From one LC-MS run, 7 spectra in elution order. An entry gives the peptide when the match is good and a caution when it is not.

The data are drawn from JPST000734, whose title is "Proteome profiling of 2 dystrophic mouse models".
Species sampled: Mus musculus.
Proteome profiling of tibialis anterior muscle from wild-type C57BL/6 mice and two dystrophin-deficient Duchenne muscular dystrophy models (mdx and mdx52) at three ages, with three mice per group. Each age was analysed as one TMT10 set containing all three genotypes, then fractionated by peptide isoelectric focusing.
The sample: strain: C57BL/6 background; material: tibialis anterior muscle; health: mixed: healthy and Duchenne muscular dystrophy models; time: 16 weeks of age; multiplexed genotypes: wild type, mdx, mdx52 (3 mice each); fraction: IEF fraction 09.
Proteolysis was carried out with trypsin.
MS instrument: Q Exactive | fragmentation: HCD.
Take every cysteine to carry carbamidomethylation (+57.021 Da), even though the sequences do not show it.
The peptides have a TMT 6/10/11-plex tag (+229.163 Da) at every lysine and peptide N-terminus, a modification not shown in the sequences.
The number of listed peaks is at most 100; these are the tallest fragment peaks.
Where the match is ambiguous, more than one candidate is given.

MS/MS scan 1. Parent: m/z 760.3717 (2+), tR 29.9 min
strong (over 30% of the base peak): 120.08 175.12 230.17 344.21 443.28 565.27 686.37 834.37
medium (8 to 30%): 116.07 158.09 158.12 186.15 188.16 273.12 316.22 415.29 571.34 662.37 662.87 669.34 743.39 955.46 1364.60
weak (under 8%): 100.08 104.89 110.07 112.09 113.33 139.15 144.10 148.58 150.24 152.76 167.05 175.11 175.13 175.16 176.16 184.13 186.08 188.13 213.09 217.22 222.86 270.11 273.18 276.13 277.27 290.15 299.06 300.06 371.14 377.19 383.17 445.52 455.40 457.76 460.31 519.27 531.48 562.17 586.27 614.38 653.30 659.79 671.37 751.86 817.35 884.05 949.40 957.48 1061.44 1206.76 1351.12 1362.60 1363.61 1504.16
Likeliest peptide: NVQDGPDFQDR
Estimated probability: 0.99
Calculated mass: 1518.7266 Da; Intensity explained: 75%; Bond coverage: 8 of 10; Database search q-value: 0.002; Protein: Thioredoxin, mitochondrial (Txn2, P97493); Organism: Mus musculus
Peaks accounted for:
| m/z | ion |
|---|---|
| 175.12 | y1+ |
| 290.15 | y2+ |
| 565.27 | y4+ |
| 834.37 | y7+ |
| 949.40 | y8+ |
| 344.21 | b1+ |
| 443.28 | b2+ |
| 571.34 | b3+ |
| 686.37 | b4+ |
| 743.39 | b5+ |
| 955.46 | b7+ |
| 158.09 | y1-NH3+ |
| 273.12 | y2-NH3+ |
| 817.35 | y7-NH3+ |
| 669.34 | b4-NH3+ |
| 316.22 | a1+ |
| 415.29 | a2+ |
| 751.86 | p-NH3++ |
| 213.09 | internal PD |
| 270.11 | internal DGP |
| 276.13 | internal FQ |
| 112.09 | imm R-NH3 |
| 120.08 | imm F |
| 230.17 | whole tag |

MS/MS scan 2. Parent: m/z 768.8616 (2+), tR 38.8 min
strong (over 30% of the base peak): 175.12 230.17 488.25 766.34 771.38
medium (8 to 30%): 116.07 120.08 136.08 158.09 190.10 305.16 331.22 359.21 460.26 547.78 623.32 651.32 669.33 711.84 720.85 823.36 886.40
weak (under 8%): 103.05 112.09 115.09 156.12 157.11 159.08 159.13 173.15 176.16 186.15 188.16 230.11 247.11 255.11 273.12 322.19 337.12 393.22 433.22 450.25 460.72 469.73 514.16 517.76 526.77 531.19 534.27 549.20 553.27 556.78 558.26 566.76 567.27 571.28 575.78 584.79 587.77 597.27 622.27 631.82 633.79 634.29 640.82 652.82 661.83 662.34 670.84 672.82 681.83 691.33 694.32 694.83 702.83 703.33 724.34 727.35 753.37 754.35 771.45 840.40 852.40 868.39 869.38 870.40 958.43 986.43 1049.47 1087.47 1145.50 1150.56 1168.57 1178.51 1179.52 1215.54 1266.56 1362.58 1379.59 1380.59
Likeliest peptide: EEYN(+0.98)GYTGAFR
Estimated probability: 0.99
Calculated mass: 1535.7095 Da; Intensity explained: 64%; Bond coverage: 10 of 10; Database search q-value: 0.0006
Peaks accounted for:
| m/z | ion |
|---|---|
| 175.12 | y1+ |
| 322.19 | y2+ |
| 393.22 | y3+ |
| 450.25 | y4+ |
| 771.38 | y7+ |
| 886.40 | y8+ |
| 1049.47 | y9+ |
| 1178.51 | y10+ |
| 359.21 | b1+ |
| 488.25 | b2+ |
| 651.32 | b3+ |
| 766.34 | b4+ |
| 823.36 | b5+ |
| 986.43 | b6+ |
| 1087.47 | b7+ |
| 1215.54 | b9+ |
| 157.11 | y1-H2O+ |
| 158.09 | y1-NH3+ |
| 305.16 | y2-NH3+ |
| 433.22 | y4-NH3+ |
| 534.27 | y5-NH3+ |
| 753.37 | y7-H2O+ |
| 754.35 | y7-NH3+ |
| 868.39 | y8-H2O+ |
| 869.38 | y8-NH3+ |
| 331.22 | a1+ |
| 460.26 | a2+ |
| 623.32 | a3+ |
| 958.43 | a6+ |
| 159.08 | internal TG |
| 230.11 | internal TGA |
| 112.09 | imm R-NH3 |
| 120.08 | imm F |
| 136.08 | imm Y |
| 230.17 | whole tag |

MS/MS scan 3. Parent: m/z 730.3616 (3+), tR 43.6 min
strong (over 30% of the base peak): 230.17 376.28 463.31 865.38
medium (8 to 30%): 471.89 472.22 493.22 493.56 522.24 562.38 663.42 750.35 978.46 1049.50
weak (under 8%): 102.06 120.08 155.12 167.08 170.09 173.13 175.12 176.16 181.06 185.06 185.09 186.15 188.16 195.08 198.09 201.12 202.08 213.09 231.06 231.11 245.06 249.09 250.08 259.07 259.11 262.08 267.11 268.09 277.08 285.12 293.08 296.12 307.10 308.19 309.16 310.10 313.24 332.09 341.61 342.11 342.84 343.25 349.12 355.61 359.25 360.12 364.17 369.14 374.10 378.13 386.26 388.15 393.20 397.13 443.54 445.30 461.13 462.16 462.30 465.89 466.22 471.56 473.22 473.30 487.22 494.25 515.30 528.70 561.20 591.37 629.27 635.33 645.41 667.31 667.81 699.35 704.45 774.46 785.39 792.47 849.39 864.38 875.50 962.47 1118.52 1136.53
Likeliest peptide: M(+31.99)EIDDLASNM(+15.99)ETVSK
Estimated probability: 0.90
Calculated mass: 2188.0645 Da; Intensity explained: 64%; Bond coverage: 13 of 14; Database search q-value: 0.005; Protein: Myosin-4 (Myh4, Q5SX39); Organism: Mus musculus
Peaks accounted for:
| m/z | ion |
|---|---|
| 376.28 | y1+ |
| 463.31 | y2+ |
| 562.38 | y3+ |
| 663.42 | y4+ |
| 792.47 | y5+ |
| 393.20 | b1+ |
| 522.24 | b2+ |
| 635.33 | b3+ |
| 750.35 | b4+ |
| 865.38 | b5+ |
| 978.46 | b6+ |
| 1049.50 | b7+ |
| 1136.53 | b8+ |
| 359.25 | y1-NH3+ |
| 445.30 | y2-H2O+ |
| 645.41 | y4-H2O+ |
| 774.46 | y5-H2O+ |
| 875.50 | y6-CH4SO+ |
| 1118.52 | b8-H2O+ |
| 494.25 | a2+ |
| 173.13 | internal TV-CO |
| 201.12 | internal TV |
| 202.08 | internal SN |
| 231.06 | internal DD |
| 249.09 | internal M(+15.99)E-CO |
| 259.07 | internal M(+15.99)E-H2O |
| 262.08 | internal NM(+15.99) |
| 277.08 | internal M(+15.99)E |
| 349.12 | internal SNM(+15.99) |
| 360.12 | internal M(+15.99)ET-H2O |
| 378.13 | internal M(+15.99)ET |
| 102.06 | imm E |
| 230.17 | whole tag |

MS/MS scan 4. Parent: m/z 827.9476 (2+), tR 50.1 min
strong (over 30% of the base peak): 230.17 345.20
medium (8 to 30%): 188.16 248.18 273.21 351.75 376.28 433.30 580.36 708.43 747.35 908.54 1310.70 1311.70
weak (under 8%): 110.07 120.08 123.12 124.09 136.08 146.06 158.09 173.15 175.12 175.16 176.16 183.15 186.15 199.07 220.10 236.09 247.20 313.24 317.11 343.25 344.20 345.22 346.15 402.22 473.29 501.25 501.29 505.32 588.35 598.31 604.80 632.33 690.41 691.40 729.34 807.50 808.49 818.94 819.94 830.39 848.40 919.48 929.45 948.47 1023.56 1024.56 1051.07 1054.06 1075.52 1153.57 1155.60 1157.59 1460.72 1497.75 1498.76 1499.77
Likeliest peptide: N(+0.98)GVMDTVQFGK
Estimated probability: 0.99
Calculated mass: 1653.8802 Da; Intensity explained: 67%; Bond coverage: 10 of 10; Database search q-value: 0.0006; Protein: MICOS complex subunit Mic27 (Apool, Q78IK4); Organism: Mus musculus
Peaks accounted for:
| m/z | ion |
|---|---|
| 376.28 | y1+ |
| 433.30 | y2+ |
| 580.36 | y3+ |
| 708.43 | y4+ |
| 807.50 | y5+ |
| 908.54 | y6+ |
| 1023.56 | y7+ |
| 1310.70 | y10+ |
| 345.20 | b1+ |
| 402.22 | b2+ |
| 501.29 | b3+ |
| 632.33 | b4+ |
| 747.35 | b5+ |
| 848.40 | b6+ |
| 1075.52 | b8+ |
| 690.41 | y4-H2O+ |
| 691.40 | y4-NH3+ |
| 729.34 | b5-H2O+ |
| 830.39 | b6-H2O+ |
| 929.45 | b7-H2O+ |
| 473.29 | a3+ |
| 818.94 | p-H2O++ |
| 120.08 | imm F |
| 230.17 | whole tag |
| 1024.56 | y7+ M+1 |
| 1311.70 | y10+ M+1 |

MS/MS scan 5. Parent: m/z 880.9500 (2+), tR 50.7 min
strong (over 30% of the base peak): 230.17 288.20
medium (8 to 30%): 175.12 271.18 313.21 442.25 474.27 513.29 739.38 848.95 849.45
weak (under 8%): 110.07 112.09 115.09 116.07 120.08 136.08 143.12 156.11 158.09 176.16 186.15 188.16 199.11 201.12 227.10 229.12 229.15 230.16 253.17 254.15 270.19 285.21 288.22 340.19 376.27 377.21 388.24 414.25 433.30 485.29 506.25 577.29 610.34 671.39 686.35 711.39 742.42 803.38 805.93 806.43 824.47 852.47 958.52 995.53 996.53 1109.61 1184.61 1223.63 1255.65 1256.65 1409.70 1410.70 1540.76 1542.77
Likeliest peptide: M(+15.99)EAPEIE(+14.02)LDADLR
Estimated probability: 0.70
Runners-up: M(+15.99)EAPEIELD(+14.02)ADLR 0.15
Localization is not certain.
Protein: Titin (Ttn, A2ASS6); Organism: Mus musculus
Peaks accounted for (first sequence):
| m/z | ion |
|---|---|
| 175.12 | y1+ |
| 288.20 | y2+ |
| 474.27 | y4+ |
| 958.52 | y8+ |
| 1184.61 | y10+ |
| 1255.65 | y11+ |
| 377.21 | b1+ |
| 506.25 | b2+ |
| 577.29 | b3+ |
| 803.38 | b5+ |
| 158.09 | y1-NH3+ |
| 270.19 | y2-H2O+ |
| 271.18 | y2-NH3+ |
| 442.25 | b2-CH4SO+ |
| 513.29 | b3-CH4SO+ |
| 610.34 | b4-CH4SO+ |
| 739.38 | b5-CH4SO+ |
| 852.47 | b6-CH4SO+ |
| 995.53 | b7-CH4SO+ |
| 1409.70 | b11-CH4SO+ |
| 848.95 | p-CH4SO++ |
| 340.19 | internal PEI |
| 112.09 | imm R-NH3 |
| 230.17 | whole tag |
| 849.45 | p-CH4SO++ M+1 |
| 996.53 | b7-CH4SO+ M+1 |
| 1256.65 | y11+ M+1 |
| 1410.70 | b11-CH4SO+ M+1 |

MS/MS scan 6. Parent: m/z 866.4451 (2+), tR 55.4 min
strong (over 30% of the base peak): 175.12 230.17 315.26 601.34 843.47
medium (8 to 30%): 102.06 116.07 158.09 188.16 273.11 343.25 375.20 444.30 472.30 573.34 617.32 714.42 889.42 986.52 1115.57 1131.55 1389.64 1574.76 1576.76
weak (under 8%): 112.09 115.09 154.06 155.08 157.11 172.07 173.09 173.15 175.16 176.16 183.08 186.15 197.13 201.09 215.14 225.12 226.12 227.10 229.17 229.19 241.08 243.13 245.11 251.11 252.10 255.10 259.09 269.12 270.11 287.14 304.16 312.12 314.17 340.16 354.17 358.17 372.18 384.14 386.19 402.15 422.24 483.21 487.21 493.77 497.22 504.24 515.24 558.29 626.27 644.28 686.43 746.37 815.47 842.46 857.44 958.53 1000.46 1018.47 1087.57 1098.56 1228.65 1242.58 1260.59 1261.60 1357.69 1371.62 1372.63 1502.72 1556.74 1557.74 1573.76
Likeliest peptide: IEELEE(+14.02)EIEAER
Estimated probability: 0.45
Runners-up: IEELEE(+14.02)ELEAER 0.45
I/L variants: identical fragment masses.
Peaks accounted for (first sequence):
| m/z | ion |
|---|---|
| 175.12 | y1+ |
| 304.16 | y2+ |
| 375.20 | y3+ |
| 504.24 | y4+ |
| 617.32 | y5+ |
| 746.37 | y6+ |
| 889.42 | y7+ |
| 1018.47 | y8+ |
| 1131.55 | y9+ |
| 1260.59 | y10+ |
| 1389.64 | y11+ |
| 343.25 | b1+ |
| 472.30 | b2+ |
| 601.34 | b3+ |
| 714.42 | b4+ |
| 843.47 | b5+ |
| 986.52 | b6+ |
| 1115.57 | b7+ |
| 1228.65 | b8+ |
| 1357.69 | b9+ |
| 157.11 | y1-H2O+ |
| 158.09 | y1-NH3+ |
| 287.14 | y2-NH3+ |
| 358.17 | y3-NH3+ |
| 487.21 | y4-NH3+ |
| 1000.46 | y8-H2O+ |
| 1242.58 | y10-H2O+ |
| 1371.62 | y11-H2O+ |
| 315.26 | a1+ |
| 444.30 | a2+ |
| 573.34 | a3+ |
| 686.43 | a4+ |
| 815.47 | a5+ |
| 958.53 | a6+ |
| 1087.57 | a7+ |
| 857.44 | p-H2O++ |
| 173.09 | internal EA-CO |
| 183.08 | internal EA-H2O |
| 201.09 | internal EA |
| 215.14 | internal EL-CO |
| 225.12 | internal EL-H2O |
| 241.08 | internal EE-H2O |
| 243.13 | internal EL |
| 245.11 | internal EE(+14.02)-CO |
| 255.10 | internal EE(+14.02)-H2O |
| 259.09 | internal EE |
| 273.11 | internal EE(+14.02) |
| 314.17 | internal IEA |
| 354.17 | internal EEL-H2O |
| 372.18 | internal EEL |
| 384.14 | internal EE(+14.02)E-H2O |
| 386.19 | internal LEE(+14.02) |
| 402.15 | internal EE(+14.02)E |
| 515.24 | internal ELEE(+14.02) |
| 102.06 | imm E |
| 112.09 | imm R-NH3 |
| 230.17 | whole tag |
| 1261.60 | y10+ M+1 |

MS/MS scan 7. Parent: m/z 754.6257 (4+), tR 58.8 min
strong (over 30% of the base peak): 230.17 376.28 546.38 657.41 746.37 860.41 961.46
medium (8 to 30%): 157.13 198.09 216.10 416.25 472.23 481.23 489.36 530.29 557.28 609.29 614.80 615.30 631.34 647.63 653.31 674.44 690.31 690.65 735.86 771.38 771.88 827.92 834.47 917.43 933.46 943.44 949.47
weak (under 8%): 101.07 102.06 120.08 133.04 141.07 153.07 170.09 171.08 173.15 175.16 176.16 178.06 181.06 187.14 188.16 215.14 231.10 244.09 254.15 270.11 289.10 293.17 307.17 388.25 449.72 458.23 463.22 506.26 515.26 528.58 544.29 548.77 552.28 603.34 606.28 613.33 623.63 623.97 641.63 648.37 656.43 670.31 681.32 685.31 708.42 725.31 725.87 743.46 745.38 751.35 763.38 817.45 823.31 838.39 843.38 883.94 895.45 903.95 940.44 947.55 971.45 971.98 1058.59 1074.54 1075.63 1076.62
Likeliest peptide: WNTDNTLGTEIAIEDQICQGLK and a calcium ion in place of two protons (+37.947 Da), position not fixed by the fragments
Estimated probability: 0.90
Protein: Non-selective voltage-gated ion channel VDAC2 (Vdac2, Q60930); Organism: Mus musculus
Peaks accounted for:
| m/z | ion |
|---|---|
| 376.28 | y1+ |
| 489.36 | y2+ |
| 546.38 | y3+ |
| 674.44 | y4+ |
| 834.47 | y5+ |
| 947.55 | y6+ |
| 614.80 | y8++ |
| 735.86 | y10++ |
| 771.38 | y11++ |
| 827.92 | y12++ |
| 416.25 | b1+ |
| 530.29 | b2+ |
| 631.34 | b3+ |
| 746.37 | b4+ |
| 860.41 | b5+ |
| 961.46 | b6+ |
| 1074.54 | b7+ |
| 656.43 | y4-H2O+ |
| 657.41 | y4-NH3+ |
| 817.45 | y5-NH3+ |
| 1058.59 | y7-NH3+ |
| 606.28 | y8-NH3++ |
| 670.31 | y9-H2O++ |
| 883.94 | y13-NH3++ |
| 613.33 | b3-H2O+ |
| 843.38 | b5-NH3+ |
| 943.44 | b6-H2O+ |
| 388.25 | a1+ |
| 603.34 | a3+ |
| 933.46 | a6+ |
| 187.14 | internal TL-CO |
| 198.09 | internal NT-H2O |
| 215.14 | internal TL |
| 216.10 | internal NT |
| 231.10 | internal TE |
| 289.10 | internal CQ |
| 101.07 | imm Q |
| 102.06 | imm E |
| 133.04 | imm C(cam) |
| 230.17 | whole tag |
| 615.30 | y8++ M+1 |
| 771.88 | y11++ M+1 |